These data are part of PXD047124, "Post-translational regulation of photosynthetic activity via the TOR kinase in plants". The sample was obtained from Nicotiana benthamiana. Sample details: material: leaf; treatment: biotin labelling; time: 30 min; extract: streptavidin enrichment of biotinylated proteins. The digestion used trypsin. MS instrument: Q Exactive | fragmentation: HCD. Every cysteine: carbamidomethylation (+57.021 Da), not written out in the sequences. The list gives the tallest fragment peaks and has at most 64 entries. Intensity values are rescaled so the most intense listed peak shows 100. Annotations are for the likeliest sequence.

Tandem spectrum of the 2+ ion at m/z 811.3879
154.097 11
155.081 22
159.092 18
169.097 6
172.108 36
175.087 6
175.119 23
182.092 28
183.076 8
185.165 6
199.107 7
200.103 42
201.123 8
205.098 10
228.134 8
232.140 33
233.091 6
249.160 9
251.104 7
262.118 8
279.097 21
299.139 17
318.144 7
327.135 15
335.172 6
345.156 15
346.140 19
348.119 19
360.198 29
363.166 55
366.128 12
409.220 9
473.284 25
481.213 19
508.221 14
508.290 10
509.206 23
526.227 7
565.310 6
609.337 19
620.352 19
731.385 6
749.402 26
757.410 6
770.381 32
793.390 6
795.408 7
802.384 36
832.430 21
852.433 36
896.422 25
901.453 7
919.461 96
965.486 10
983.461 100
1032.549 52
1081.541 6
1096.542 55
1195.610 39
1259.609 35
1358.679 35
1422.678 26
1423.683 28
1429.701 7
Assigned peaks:
* 983.461 = y8+
* 919.461 = y8-CH4SO+
* 363.166 = b3+
* 1096.542 = y9+
* 1032.549 = y9-CH4SO+
* 200.103 = b2+
* 1195.610 = y10-CH4SO+
* 802.384 = parent-H2O++
* 172.108 = a2+
* 1358.679 = y11-CH4SO+
* 1259.609 = y10+
* 232.140 = y2+
* 360.198 = y3+
* 1423.683 = y11+ isotope
* 182.092 = b2-H2O+
* 749.402 = y6+
* 1422.678 = y11+
* 473.284 = y4+
* 896.422 = y7+
* 175.119 = y1+
* 509.206 = b4-NH3+
* 832.430 = y7-CH4SO+
* 346.140 = b3-NH3+
* 620.352 = y5+
* 299.139 = YY-CO internal
* 327.135 = YY internal
* 345.156 = b3-H2O+
* 508.221 = b4-H2O+
* 183.076 = b2-NH3+
* 201.123 = LS internal
* 1429.701 = y12-CH4SO+
* 526.227 = b4+
* 731.385 = y6-H2O+
* 335.172 = a3+
Candidates:
1. QAYYLSM[+15.9949]EFLQGR | secure, 99%
Mods: oxidation on M7; Error: +0.4 ppm; Explained intensity: 74%; Backbone bonds with an ion: 11 of 12; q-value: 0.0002; Order not shown by the fragments: Q1-A2